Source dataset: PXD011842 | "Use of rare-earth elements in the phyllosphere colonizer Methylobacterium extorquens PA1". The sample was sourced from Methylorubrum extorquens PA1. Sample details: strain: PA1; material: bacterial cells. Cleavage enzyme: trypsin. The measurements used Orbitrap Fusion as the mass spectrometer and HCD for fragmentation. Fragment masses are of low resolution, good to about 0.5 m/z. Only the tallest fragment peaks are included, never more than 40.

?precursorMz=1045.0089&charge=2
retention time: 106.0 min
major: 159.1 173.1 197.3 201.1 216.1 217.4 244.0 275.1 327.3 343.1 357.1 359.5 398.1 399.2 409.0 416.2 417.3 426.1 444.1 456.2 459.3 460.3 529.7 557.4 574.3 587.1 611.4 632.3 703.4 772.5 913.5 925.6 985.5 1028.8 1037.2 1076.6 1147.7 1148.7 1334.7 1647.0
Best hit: TVGWIAQWAEMIEDPSQK (99%)
Modifications: none; Formula: C94H141N23O29S; Monoisotopic mass: 2087.9986 Da; Error: +2.2 ppm; Matched intensity: 52%; Stretches of unproven order: T1-V2, G3-W4, A6-W8, E10-I12, P15-S16, Q17-K18
Peak identities: 159.1 [imm. W] | 173.1 [a2] | 201.1 [b2] | 275.1 [y2] | 416.2 [a4] | 426.1 [b4-H2O] | 444.1 [b4] | 459.3 [y4] | 557.4 [b5] | 574.3 [y5] | 611.4 [b6-NH3] | 703.4 [y6] | 925.6 [b8-NH3] | 985.5 [y17-H2O^2+ or a9] | 1076.6 [y9] | 1147.7 [y10] | 1148.7 [y10 isotope]